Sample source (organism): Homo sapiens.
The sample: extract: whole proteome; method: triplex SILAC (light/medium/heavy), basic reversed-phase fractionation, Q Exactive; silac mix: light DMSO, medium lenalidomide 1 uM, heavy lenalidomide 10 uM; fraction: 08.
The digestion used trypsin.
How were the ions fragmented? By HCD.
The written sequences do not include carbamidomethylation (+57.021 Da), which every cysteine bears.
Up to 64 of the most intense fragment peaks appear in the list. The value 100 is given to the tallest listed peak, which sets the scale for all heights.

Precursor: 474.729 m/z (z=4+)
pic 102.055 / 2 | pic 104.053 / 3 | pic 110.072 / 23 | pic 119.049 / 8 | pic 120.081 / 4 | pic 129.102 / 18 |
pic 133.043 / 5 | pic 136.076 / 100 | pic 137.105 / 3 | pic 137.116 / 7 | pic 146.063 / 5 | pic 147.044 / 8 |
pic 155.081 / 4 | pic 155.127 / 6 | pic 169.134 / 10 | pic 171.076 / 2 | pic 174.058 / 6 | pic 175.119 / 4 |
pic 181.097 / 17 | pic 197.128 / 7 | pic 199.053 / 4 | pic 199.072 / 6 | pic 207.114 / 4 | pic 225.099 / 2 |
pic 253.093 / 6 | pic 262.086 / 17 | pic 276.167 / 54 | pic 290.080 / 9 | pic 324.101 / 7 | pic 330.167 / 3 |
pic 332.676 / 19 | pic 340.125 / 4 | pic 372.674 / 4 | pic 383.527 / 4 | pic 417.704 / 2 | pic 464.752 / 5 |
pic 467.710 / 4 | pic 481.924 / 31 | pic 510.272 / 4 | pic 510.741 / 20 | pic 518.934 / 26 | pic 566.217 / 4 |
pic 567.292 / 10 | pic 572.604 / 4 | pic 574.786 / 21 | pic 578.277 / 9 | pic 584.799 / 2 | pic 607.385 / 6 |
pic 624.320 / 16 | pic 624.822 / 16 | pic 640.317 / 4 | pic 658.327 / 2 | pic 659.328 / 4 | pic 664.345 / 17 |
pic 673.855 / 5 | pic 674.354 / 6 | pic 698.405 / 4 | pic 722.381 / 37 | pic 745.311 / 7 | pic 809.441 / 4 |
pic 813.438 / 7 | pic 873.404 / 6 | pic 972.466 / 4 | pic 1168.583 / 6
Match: YCEPVVKGEASERDTR
ID confidence: near certain
Not ruled out: none
PTMs: only the fixed ones; Explained intensity: 57%; Cleavages seen: 10 of 15; Protein's organism: Homo sapiens; Observed mass: 1894.887 Da
Fragment matches:
pic 102.055 / 2 imm E | pic 104.053 / 3 unknown | pic 110.072 / 23 unknown | pic 119.049 / 8 unknown | pic 120.081 / 4 unknown | pic 129.102 / 18 unknown |
pic 133.043 / 5 imm C(cam) | pic 136.076 / 100 imm Y | pic 137.105 / 3 unknown | pic 137.116 / 7 unknown | pic 146.063 / 5 unknown | pic 147.044 / 8 unknown |
pic 155.081 / 4 unknown | pic 155.127 / 6 unknown | pic 169.134 / 10 int PV-CO | pic 171.076 / 2 unknown | pic 174.058 / 6 unknown | pic 175.119 / 4 y(1) |
pic 181.097 / 17 unknown | pic 197.128 / 7 int PV | pic 199.053 / 4 unknown | pic 199.072 / 6 unknown | pic 207.114 / 4 unknown | pic 225.099 / 2 unknown |
pic 253.093 / 6 unknown | pic 262.086 / 17 int CE-CO | pic 276.167 / 54 y(2) | pic 290.080 / 9 int CE | pic 324.101 / 7 b(2) | pic 330.167 / 3 unknown |
pic 332.676 / 19 unknown | pic 340.125 / 4 unknown | pic 372.674 / 4 unknown | pic 383.527 / 4 y(10) 3+ | pic 417.704 / 2 y(7) 2+ | pic 464.752 / 5 unknown |
pic 467.710 / 4 unknown | pic 481.924 / 31 y(13) 3+ | pic 510.272 / 4 unknown | pic 510.741 / 20 y(9) 2+ | pic 518.934 / 26 unknown | pic 566.217 / 4 unknown |
pic 567.292 / 10 unknown | pic 572.604 / 4 unknown | pic 574.786 / 21 y(10) 2+ | pic 578.277 / 9 y(15) 3+ | pic 584.799 / 2 unknown | pic 607.385 / 6 unknown |
pic 624.320 / 16 y(11) 2+ | pic 624.822 / 16 y(11) 2+ M+1 | pic 640.317 / 4 unknown | pic 658.327 / 2 y(5)-H2O | pic 659.328 / 4 unknown | pic 664.345 / 17 unknown |
pic 673.855 / 5 y(12) 2+ | pic 674.354 / 6 y(12) 2+ M+1 | pic 698.405 / 4 unknown | pic 722.381 / 37 y(13) 2+ | pic 745.311 / 7 unknown | pic 809.441 / 4 unknown |
pic 813.438 / 7 unknown | pic 873.404 / 6 unknown | pic 972.466 / 4 unknown | pic 1168.583 / 6 unknown